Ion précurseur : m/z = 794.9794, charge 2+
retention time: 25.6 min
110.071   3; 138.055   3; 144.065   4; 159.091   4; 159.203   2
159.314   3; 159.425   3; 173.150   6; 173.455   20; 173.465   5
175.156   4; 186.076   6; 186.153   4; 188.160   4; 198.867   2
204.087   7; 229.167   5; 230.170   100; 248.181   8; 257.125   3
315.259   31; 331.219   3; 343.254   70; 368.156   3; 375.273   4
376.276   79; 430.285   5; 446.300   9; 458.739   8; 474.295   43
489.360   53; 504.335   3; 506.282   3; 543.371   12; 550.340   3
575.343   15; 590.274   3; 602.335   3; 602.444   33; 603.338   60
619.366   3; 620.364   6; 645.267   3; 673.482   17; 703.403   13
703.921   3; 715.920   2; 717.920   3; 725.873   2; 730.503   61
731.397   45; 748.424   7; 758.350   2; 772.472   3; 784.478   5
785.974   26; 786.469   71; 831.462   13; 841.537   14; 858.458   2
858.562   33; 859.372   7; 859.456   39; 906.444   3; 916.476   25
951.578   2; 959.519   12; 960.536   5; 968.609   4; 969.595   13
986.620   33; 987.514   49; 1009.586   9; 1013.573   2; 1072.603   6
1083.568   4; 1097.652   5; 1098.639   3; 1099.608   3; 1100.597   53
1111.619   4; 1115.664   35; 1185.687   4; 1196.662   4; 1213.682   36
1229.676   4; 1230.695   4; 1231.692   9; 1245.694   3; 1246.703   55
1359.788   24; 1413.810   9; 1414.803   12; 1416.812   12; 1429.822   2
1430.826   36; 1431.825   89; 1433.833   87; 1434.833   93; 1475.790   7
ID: [TMT6plex]-LMEQQGALLK[TMT6plex]
Confidence: confident
Next best: none
Modifications: a TMT 6/10/11-plex tag on the N-terminus and a TMT 6/10/11-plex tag on K10 | Matched intensity: 66% | Cleavages seen: 9 of 9 | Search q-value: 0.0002 | Source protein: Outer dense fiber protein 2 (ODF2, Q5BJF6) | Location: 286-295 | Organism: Homo sapiens | Observed mass: 1587.944 Da | Stretches of unproven order: none
Peaks accounted for:
230.17 → cleaved tag
376.28 → y1
786.47 → prec-NH3++
343.25 → b1
730.50 → y5
603.34 → b3
1246.70 → y9
1100.60 → b8
489.36 → y2
987.51 → b7
731.40 → b4
474.30 → b2
859.46 → b5
1213.68 → b9
1115.66 → y8
986.62 → y7
858.56 → y6
602.44 → y3
315.26 → a1
785.97 → prec-H2O++
916.48 → b6
673.48 → y4
575.34 → a3
841.54 → y6-NH3
969.60 → y7-NH3
703.40 → a4
831.46 → a5
959.52 → a7
446.30 → a2
1072.60 → a8
1097.65 → y8-H2O
1185.69 → a9
1229.68 → y9-NH3
1083.57 → b8-NH3
1196.66 → b9-NH3
257.13 → internal QQ
1098.64 → y8-NH3

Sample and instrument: The sample originates from Homo sapiens. Experimental condition: material: sperm from semen; clinical group: normal. Enzymatic digestion was performed using trypsin. The peptide ions were fragmented by HCD; the mass spectrometer was Orbitrap Fusion.